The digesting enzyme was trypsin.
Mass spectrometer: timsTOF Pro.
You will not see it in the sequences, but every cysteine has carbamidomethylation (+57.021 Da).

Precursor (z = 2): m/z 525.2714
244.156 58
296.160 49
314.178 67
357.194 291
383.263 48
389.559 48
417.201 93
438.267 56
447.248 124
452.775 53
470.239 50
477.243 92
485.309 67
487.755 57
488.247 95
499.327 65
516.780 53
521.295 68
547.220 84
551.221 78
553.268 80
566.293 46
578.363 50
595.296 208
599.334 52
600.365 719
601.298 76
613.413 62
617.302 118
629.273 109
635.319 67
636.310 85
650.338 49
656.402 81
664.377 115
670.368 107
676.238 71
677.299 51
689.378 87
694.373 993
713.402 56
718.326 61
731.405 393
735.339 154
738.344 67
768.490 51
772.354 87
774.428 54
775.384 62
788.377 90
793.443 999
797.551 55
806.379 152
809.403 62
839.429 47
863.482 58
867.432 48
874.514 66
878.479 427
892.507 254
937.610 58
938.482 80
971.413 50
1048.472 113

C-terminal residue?
P = proline.

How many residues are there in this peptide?
Residues: 10.

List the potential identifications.
#1 GNFMTLAAKP	99%

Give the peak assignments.
| m/z | ion |
|---|---|
| 357.194 | y7-H2O++ |
| 487.755 | y9-H2O++ |
| 488.247 | y9-NH3++ |
| 499.327 | y5 |
| 551.221 | b5 |
| 600.365 | y6 |
| 713.402 | y7-H2O |
| 718.326 | b7-NH3 |
| 731.405 | y7 |
| 735.339 | b7 |
| 788.377 | b8-H2O |
| 806.379 | b8 |
| 878.479 | y8 |

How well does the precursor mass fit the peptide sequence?
Using the theoretical m/z of 525.2761, one obtains an error of -8.9 ppm.

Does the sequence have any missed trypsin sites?
Count: 0.

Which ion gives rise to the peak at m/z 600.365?
The ion at m/z 600.365 is y6, corresponding to the last 6 residues (TLAAKP), charge 1+.

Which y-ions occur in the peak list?
y5, y6, y7 and y8.